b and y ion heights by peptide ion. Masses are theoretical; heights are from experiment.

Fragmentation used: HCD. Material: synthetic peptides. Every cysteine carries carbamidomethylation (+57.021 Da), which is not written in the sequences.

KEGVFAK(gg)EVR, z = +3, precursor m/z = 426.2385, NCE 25
175.119|26.0 (y1)
258.145|9.0 (b2)
274.187|54.0 (y2)
281.155|2.0 (b5^2+)
315.166|3.0 (b3)
316.674|2.0 (b6^2+)
323.188|36.0 (y4^2+)
358.706|38.0 (y5^2+)
403.230|100.0 (y3)
414.235|41.0 (b4)
432.240|27.0 (y6^2+)
437.743|9.0 (b7^2+)
481.775|4.0 (y7^2+)
502.264|3.0 (b8^2+)
510.285|3.0 (y8^2+)
551.798|1.0 (b9^2+)
561.303|30.0 (b5)
574.807|3.0 (y9^2+)
632.340|21.0 (b6)
645.368|30.0 (y4)
716.405|17.0 (y5)
863.473|4.0 (y6)

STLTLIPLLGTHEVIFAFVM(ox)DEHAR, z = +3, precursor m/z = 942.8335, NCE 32
175.119|11.0 (y1)
189.087|3.0 (b2)
302.171|3.0 (b3)
383.215|3.0 (y3)
403.219|13.0 (b4)
512.258|12.0 (y4)
516.303|12.0 (b5)
774.320|3.0 (y6)
873.388|6.0 (y7)
909.436|3.0 (y15^2+)
937.946|7.0 (y16^2+)
994.488|13.0 (y17^2+)
1020.457|8.0 (y8)
1051.030|3.0 (y18^2+)
1091.494|8.0 (y9)
1099.557|100.0 (y19^2+)
1156.099|20.0 (y20^2+)
1212.641|4.0 (y21^2+)
1238.562|12.0 (y10)
1351.646|12.0 (y11)
1450.715|4.0 (y12)
1716.816|3.0 (y14)

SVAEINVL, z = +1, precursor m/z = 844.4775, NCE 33
187.108|29.0 (b2)
231.170|6.0 (y2)
258.145|46.0 (b3)
387.187|100.0 (b4)
458.297|4.0 (y4)
500.271|17.0 (b5)
614.314|16.0 (b6)
713.383|18.0 (b7)

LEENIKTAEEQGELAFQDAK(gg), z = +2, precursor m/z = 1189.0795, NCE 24
261.156|51.0 (y1)
332.193|83.0 (y2)
447.220|47.0 (y3)
575.278|49.0 (y4)
599.304|36.0 (b5)
722.347|100.0 (y5)
793.384|60.0 (y6)
828.446|22.0 (b7)
906.468|34.0 (y7)
1003.495|22.0 (y17^2+)
1023.487|18.0 (b18^2+)
1028.526|39.0 (b9)
1059.005|24.0 (b19^2+)
1068.016|40.0 (y18^2+)
1092.532|42.0 (y9)
1132.537|57.0 (y19^2+)
1157.568|34.0 (b10)
1220.591|23.0 (y10)
1285.627|38.0 (b11)
1349.633|28.0 (y11)
1471.691|20.0 (b13)
1584.775|39.0 (b14)
1650.761|16.0 (y14)
1655.812|54.0 (b15)
1778.856|24.0 (y15)
1802.881|19.0 (b16)

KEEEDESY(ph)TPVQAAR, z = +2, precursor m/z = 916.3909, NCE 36
175.119|38.0 (y1)
246.156|7.0 (y2)
258.145|15.0 (b2)
317.193|21.0 (y3)
387.187|10.0 (b3)
445.252|40.0 (y4)
516.230|6.0 (b4)
544.320|3.0 (y5)
631.257|19.0 (b5)
641.373|100.0 (y6)
742.421|40.0 (y7)
760.300|9.0 (b6)
985.450|21.0 (y8)
1072.482|56.0 (y9)
1191.409|4.0 (b9)
1201.525|16.0 (y10)
1316.552|26.0 (y11)
1574.637|5.0 (y13)

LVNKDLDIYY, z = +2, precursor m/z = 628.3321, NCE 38
182.081|100.0 (y1)
213.160|22.2 (b2)
327.203|16.7 (b3)
342.208|11.1 (b6^2+)
345.145|66.7 (y2)
455.298|11.1 (b4)
570.325|33.3 (b5)
683.409|22.2 (b6)
798.436|61.1 (b7)
911.520|16.7 (b8)

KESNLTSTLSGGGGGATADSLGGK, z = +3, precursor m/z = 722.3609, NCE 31
147.113|23.0 (y1)
173.092|19.0 (b3^2+)
204.134|16.0 (y2)
230.114|5.0 (b4^2+)
258.145|8.0 (b2)
261.156|63.0 (y3)
337.179|15.0 (b6^2+)
345.177|6.0 (b3)
374.240|21.0 (y4)
374.695|5.0 (y8^2+)
431.219|4.0 (b8^2+)
459.220|7.0 (b4)
461.272|50.0 (y5)
487.761|4.0 (b9^2+)
524.257|5.0 (y13^2+)
531.277|7.0 (b10^2+)
552.768|4.0 (y14^2+)
572.304|31.0 (b5)
576.299|62.0 (y6)
588.299|6.0 (b12^2+)
596.284|6.0 (y15^2+)
647.336|65.0 (y7)
673.352|21.0 (b6)
709.350|5.0 (b16^2+)
748.384|100.0 (y8)
760.384|10.0 (b7)
797.389|5.0 (y19^2+)
819.421|33.0 (y9)
861.431|44.0 (b8)
876.442|47.0 (y10)
933.464|34.0 (y11)
954.469|10.0 (y22^2+)
974.515|29.0 (b9)
990.485|32.0 (y12)
1047.506|25.0 (y13)
1061.547|5.0 (b10)
1104.528|38.0 (y14)
1118.569|9.0 (b11)
1191.560|32.0 (y15)
1232.612|5.0 (b13)
1289.633|7.0 (b14)

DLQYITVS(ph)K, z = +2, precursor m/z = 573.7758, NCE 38
147.113|81.0 (y1)
229.118|100.0 (b2)
314.111|27.0 (y2)
357.177|63.0 (b3)
514.227|21.0 (y4)
520.240|14.0 (b4)
627.311|12.0 (y5)
790.375|21.0 (y6)

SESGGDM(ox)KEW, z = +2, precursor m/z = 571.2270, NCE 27
205.097|32.0 (y1)
217.082|86.0 (b2)
304.114|15.0 (b3)
334.140|2.0 (y2)
361.135|2.0 (b4)
391.163|4.0 (y6^2+)
419.674|5.0 (y7^2+)
462.235|7.0 (y3)
463.190|35.0 (y8^2+)
469.182|4.0 (b9^2+)
527.711|3.0 (y9^2+)
533.184|2.0 (b6)
609.270|10.0 (y4)
680.219|2.0 (b7)
724.297|6.0 (y5)
781.319|15.0 (y6)
808.314|4.0 (b8)
838.340|35.0 (y7)
925.372|100.0 (y8)
937.357|34.0 (b9)